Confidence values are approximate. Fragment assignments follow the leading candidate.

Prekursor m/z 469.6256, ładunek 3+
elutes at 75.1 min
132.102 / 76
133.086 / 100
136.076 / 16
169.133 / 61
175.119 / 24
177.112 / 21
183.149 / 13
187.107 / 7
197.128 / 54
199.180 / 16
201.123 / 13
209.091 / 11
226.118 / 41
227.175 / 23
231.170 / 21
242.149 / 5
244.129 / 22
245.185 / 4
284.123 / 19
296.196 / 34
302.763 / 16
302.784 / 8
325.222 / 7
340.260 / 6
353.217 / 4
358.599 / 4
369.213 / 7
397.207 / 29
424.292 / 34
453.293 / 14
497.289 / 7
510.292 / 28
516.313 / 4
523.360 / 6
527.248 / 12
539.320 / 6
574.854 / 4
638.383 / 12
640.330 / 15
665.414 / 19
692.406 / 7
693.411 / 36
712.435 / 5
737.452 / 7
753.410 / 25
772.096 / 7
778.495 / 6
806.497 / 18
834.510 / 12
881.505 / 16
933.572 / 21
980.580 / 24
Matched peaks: y1 = 132.102, b2-H2O = 226.118, y2 = 231.170, b2 = 244.129, internal-PAD = 284.123, internal-PVV = 296.196, internal-KPV = 325.222, internal-PADL = 397.207, internal-KPVV = 424.292, internal-PADLI = 510.292, b5 = 527.248, b10^2 = 539.320, b12^2 = 638.383, b6 = 640.330, b7 = 753.410, b8 = 881.505
Top hit: DKPADLIKPVVVL, confident
Modifications: none
Calculated monoisotopic mass: 1405.8545 Da
Mass error: +0.4 ppm
Precursor neutral mass: 1405.855 Da

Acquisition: Proteolytic enzyme: trypsin. The instrument was Q Exactive.